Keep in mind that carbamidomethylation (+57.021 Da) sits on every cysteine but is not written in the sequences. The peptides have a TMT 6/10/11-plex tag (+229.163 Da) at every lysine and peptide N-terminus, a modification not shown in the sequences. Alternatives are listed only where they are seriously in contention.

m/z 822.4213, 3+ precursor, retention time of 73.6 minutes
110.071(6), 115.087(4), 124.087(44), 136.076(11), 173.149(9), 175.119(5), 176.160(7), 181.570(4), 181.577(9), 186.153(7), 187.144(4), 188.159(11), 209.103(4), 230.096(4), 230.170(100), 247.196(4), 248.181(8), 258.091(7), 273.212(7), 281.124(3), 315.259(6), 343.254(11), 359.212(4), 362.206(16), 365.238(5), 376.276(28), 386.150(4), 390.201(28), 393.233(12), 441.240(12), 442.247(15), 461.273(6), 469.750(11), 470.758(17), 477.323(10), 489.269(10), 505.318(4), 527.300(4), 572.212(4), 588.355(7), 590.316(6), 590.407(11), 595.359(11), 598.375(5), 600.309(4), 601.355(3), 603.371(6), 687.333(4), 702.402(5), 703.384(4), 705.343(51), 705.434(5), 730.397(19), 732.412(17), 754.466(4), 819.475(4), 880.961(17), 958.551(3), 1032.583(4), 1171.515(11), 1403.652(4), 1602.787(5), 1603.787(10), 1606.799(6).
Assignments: [(376.28, "y1"), (477.32, "y2"), (590.41, "y3"), (705.43, "y4"), (819.48, "y5"), (595.36, "y8++"), (880.96, "y13++"), (390.20, "b1"), (489.27, "b2"), (590.32, "b3"), (705.34, "b4"), (958.55, "y6-NH3"), (687.33, "b4-H2O"), (362.21, "a1"), (461.27, "a2"), (386.15, "internal-PCQ"), (572.21, "internal-PCQAD"), (230.17, "intact tag")]
Candidate sequences: {"CVTDPCQADTIRNDITK": "almost certain, 99%"}
Modifications: only the fixed ones
Elemental formula: C96[13C]8H175N27[15N]2O35S2
Calculated monoisotopic mass: 2464.2456 Da
Matched intensity: 46%
Bond coverage: 10 of 16
Protein: Protein kinase C-binding protein NELL2 (Nell2, Q61220)
Position in protein: 758-774
Measured neutral mass: 2464.242 Da

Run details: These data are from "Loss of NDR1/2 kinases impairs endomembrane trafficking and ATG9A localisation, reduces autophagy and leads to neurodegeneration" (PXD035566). Biological source: Mus musculus. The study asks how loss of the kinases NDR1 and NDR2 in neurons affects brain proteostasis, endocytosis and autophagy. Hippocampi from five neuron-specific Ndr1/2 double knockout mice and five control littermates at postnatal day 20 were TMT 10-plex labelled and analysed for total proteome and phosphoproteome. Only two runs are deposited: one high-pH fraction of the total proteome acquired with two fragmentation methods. Conditions of this sample: strain: C57BL/6J background; material: hippocampus; time: postnatal day 20; extract: total proteome (phospho-enrichment flow-through), high-pH reversed-phase fraction; tmt mix: 5 control and 5 Ndr1/2 double knockout hippocampi; fraction: high-pH fraction 4. The protein sample was treated with trypsin for digestion. Instrument: Orbitrap Eclipse; fragmentation: HCD.